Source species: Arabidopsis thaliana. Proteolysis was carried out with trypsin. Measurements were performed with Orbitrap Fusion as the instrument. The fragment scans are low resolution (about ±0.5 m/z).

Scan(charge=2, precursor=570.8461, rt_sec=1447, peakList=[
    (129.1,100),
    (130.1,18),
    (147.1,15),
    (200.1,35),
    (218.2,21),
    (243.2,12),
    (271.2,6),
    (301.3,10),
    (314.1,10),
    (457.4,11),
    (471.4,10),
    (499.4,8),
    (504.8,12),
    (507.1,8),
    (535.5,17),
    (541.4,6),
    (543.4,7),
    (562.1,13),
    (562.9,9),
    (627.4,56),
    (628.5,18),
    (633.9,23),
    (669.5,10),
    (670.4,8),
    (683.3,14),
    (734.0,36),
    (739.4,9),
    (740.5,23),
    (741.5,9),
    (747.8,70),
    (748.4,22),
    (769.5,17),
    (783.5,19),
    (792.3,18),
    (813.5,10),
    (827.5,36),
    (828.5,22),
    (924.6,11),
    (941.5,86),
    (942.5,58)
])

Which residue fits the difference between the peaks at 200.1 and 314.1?
The step is 114.0; asparagine (N) has residue mass 114.0 and matches it.

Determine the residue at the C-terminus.
K = lysine.

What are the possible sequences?
AKNSIGIRPGK (prob. 99%)

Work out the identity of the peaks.
- 129.1: y1-H2O
- 941.5: y9
- 942.5: y9 iso1
- 627.4: y6
- 827.5: y8
- 200.1: b2
- 740.5: y7
- 828.5: y8 iso1
- 628.5: y6 iso1
- 535.5: y10^2
- 147.1: y1
- 562.1: precursor-H2O^2
- 457.4: y4
- 924.6: y9-NH3
- 314.1: b3
- 301.3: y3
- 471.4: y9^2
- 741.5: y7 iso1
- 543.4: a6

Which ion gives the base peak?
m/z 129.1 is identified as y1-H2O, representing the last residue (K), charge 1+ after loss of water.

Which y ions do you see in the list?
y1, y3, y4, y6, y7, y8, y9 and y10.

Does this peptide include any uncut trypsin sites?
1, C-terminal to K2.

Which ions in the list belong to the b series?
b2 and b3.